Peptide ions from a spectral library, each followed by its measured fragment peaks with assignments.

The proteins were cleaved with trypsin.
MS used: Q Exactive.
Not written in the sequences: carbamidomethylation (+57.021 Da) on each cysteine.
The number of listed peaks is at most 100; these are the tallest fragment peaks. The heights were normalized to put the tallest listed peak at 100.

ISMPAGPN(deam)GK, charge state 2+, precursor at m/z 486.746
950.45,20.7 | 949.42,24.3 | 641.32,57.3 "y7" | 544.27,17.1 "y6" | 473.23,23.5 "y5" | 462.88,14.5
448.57,13.8 | 438.20,31.0 "int. PAGPN(deam)" | 416.21,16.6 "y4" | 321.17,23.8 "y7(2+)" | 319.16,16.8 "y3" | 310.18,17.8
244.17,29.5 | 226.12,18.3 "int. PAG" | 215.14,15.2 | 213.09,28.1 "int. PN(deam)" | 204.13,17.7 "y2" | 201.12,23.8 "b2"
198.97,11.0 | 196.14,20.1 | 183.11,26.1 "b2-H2O" | 175.12,23.8 | 173.13,47.1 "a2" | 147.11,62.6 "y1"
142.34,9.6 | 141.10,11.9 | 136.08,47.7 | 130.09,55.7 "y1-NH3" | 129.10,100.0 "y1-H2O" | 120.08,69.5
112.15,11.6 | 112.14,24.9 | 110.07,20.5 | 104.05,77.0 "imm(M)" | 102.06,15.3
Est. probability: 0.98

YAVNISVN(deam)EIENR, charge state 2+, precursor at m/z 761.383
1236.60,22.7 | 1188.57,30.7 | 1181.57,10.2 | 1074.54,16.4 "y9" | 1009.50,17.2 | 963.48,9.9
961.46,78.2 "y8" | 906.63,9.6 | 874.42,37.7 "y7" | 775.36,81.4 "y6" | 750.42,7.7 | 661.33,27.5
660.34,66.5 "y5" | 639.32,8.7 | 531.29,7.5 "y4" | 484.45,6.7 | 448.22,7.6 "b4" | 403.20,7.9
356.46,6.2 | 334.18,10.2 "b3" | 289.16,36.4 "y2" | 252.10,5.9 | 235.11,88.5 "b2" | 228.13,12.4 "int. NI"
227.10,9.7 | 214.12,31.6 "int. VN" | 207.11,65.1 "a2" | 200.14,14.6 "int. NI-CO" | 199.11,13.5 | 191.37,6.9
175.12,14.8 "y1" | 171.11,30.9 "int. AV" | 169.10,5.9 | 162.57,6.1 | 143.12,11.8 "int. AV-CO" | 136.08,100.0 "imm(Y)"
130.07,8.0 | 129.10,8.1 | 112.07,8.7
Est. probability: 0.99